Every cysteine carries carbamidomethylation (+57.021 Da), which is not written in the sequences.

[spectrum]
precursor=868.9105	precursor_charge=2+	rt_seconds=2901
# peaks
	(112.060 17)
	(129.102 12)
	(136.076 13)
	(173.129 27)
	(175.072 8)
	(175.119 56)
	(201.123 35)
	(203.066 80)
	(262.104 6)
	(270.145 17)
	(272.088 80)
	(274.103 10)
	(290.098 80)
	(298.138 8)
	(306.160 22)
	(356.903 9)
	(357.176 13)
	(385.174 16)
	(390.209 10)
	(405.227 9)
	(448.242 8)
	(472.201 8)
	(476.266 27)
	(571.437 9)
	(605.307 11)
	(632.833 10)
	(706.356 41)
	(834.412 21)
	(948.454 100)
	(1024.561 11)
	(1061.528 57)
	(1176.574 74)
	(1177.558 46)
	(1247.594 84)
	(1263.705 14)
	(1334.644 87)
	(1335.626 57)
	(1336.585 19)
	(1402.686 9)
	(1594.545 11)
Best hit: SDSLSADLNQTEAVMR
Conf.: very strong, 99%
PTMs: none | Monoisotopic mass: 1735.8047 Da | Precursor mass error: +1.0 ppm | Matched intensity: 76% | Cleavages seen: 14 of 15 | Protein: Uncharacterized protein (TPE_0320, S6A2M9) | Residues: 326-341 | Neutral mass: 1735.806 Da
Fragment annotation:
mz,ion
173.129,internal SL-CO
175.072,a2
175.119,y1
201.123,internal SL
203.066,b2
262.104,a3
272.088,b3-H2O
274.103,internal SAD
290.098,b3
306.160,y2
385.174,b4-H2O
405.227,y3
472.201,b5-H2O
476.266,y4
605.307,y5
706.356,y6
834.412,y7
948.454,y8
1061.528,y9
1176.574,y10
1247.594,y11
1334.644,y12

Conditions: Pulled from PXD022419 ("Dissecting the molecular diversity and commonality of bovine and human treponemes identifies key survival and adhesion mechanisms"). Conditions of this sample: organism: Treponema pedis; material: cell pellet. The digest was prepared with trypsin. Instrument | Q Exactive.